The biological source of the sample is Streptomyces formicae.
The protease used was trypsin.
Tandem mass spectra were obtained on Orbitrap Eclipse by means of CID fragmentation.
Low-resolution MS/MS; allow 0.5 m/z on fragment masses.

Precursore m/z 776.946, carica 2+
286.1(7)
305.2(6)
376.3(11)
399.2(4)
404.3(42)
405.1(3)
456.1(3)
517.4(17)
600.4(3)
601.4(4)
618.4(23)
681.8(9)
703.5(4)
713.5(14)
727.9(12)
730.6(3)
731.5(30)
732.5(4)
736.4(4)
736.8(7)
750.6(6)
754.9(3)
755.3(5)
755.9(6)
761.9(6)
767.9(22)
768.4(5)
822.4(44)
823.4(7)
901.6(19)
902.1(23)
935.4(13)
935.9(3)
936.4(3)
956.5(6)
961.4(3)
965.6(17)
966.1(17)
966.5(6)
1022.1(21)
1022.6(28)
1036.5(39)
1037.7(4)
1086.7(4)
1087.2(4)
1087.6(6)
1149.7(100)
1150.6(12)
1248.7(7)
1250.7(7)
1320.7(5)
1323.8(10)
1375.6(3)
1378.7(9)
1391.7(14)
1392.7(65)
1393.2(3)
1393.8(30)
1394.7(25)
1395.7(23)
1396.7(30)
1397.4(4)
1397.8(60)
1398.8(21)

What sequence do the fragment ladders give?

The precursor appears at m/z 776.946 with charge 2+; its neutral mass is 1551.877 Da.

y ladder as read from the C-terminus, with water plus a proton (19.018) as the base:
y ion 822.4: +803.4 = a gap (residues unknown)
y ion 935.4: +113.0 = L/I
y ion 1036.5: +101.1 = T
y ion 1149.7: +113.2 = L/I
Remaining mass between the last y ion and MH+: 403.2 = V with the terminal +304.21

b ladder (N-terminus first), start = proton (1.007):
b1 404.3: +403.3 = V with the terminal +304.21
b2 517.4: +113.1 = L/I
b3 618.4: +101.0 = T
b4 731.5: +113.1 = L/I
b6 956.5: +225.0 = maybe P + Q; order not shown
b7 1087.6: +131.1 = M
b8 1250.7: +163.1 = Y
b ion 1378.7: +128.0 = maybe Q, or A + G; order not shown
What is left from the last b ion to MH+ less water: 156.2 = R

Together the steps give [TMTpro]-VLTL[gap 225.0]MY[gap 128.0]R, with each open stretch written as its mass. Leu and Ile weigh the same, so both are written L.

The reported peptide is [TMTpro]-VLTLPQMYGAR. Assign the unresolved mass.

PQ weighs 225.111, for the gap of 225.0.
GA weighs 128.059, for the gap of 128.0.
Its calculated mass is 1551.877 Da, and the precursor gives 1551.877.

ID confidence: 0.99
Fragment matches:
- 822.4: y7
- 935.4: y8
- 1036.5: y9
- 1149.7: y10
- 404.3: b1
- 517.4: b2
- 618.4: b3
- 731.5: b4
- 956.5: b6
- 1087.6: b7
- 1250.7: b8
- 1378.7: b10
- 286.1: y3-NH3
- 600.4: b3-H2O
- 601.4: b3-NH3
- 713.5: b4-H2O
- 376.3: a1
- 703.5: a4
- 767.9: precursor-H2O^2
- 732.5: b4 isotope
- 823.4: y7 isotope
- 1037.7: y9 isotope
- 1150.6: y10 isotope